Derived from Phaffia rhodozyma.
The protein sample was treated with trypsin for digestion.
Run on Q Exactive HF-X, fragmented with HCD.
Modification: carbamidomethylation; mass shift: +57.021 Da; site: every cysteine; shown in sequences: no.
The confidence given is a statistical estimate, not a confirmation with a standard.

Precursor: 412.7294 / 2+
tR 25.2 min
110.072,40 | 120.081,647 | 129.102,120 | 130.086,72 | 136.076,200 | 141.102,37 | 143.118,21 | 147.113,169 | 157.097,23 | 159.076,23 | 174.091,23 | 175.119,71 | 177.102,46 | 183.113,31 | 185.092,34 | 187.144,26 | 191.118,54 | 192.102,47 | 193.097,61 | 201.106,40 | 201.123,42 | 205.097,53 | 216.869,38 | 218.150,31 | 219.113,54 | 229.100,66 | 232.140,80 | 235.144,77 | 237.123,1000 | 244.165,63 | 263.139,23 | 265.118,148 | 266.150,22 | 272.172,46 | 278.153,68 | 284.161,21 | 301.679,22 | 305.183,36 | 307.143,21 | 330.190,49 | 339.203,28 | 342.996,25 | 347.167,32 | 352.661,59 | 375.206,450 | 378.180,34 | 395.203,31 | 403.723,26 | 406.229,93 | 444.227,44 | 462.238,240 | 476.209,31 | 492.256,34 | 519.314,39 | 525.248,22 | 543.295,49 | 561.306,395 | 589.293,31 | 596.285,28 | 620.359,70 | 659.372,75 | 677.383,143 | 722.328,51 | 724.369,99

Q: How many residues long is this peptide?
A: 8 residues in total.

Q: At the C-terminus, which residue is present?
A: Lysine, i.e. K.

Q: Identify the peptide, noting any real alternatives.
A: {"FGTITSAK": "99%"}

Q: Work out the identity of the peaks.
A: 120.081: imm F; 129.102: y1-H2O; 130.086: y1-NH3; 147.113: y1; 177.102: a2; 201.123: y2-NH3; 205.097: b2; 218.150: y2; 278.153: a3; 301.679: y6-H2O(2+); 305.183: y3; 330.190: y7-H2O(2+); 403.723: parent-H2O(2+); 406.229: y4; 519.314: y5; 589.293: b6-H2O; 620.359: y6; 659.372: y7-H2O; 677.383: y7

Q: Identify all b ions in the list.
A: b2.

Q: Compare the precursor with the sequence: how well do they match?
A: Error in ppm: +0.3 (calculated m/z 412.7293).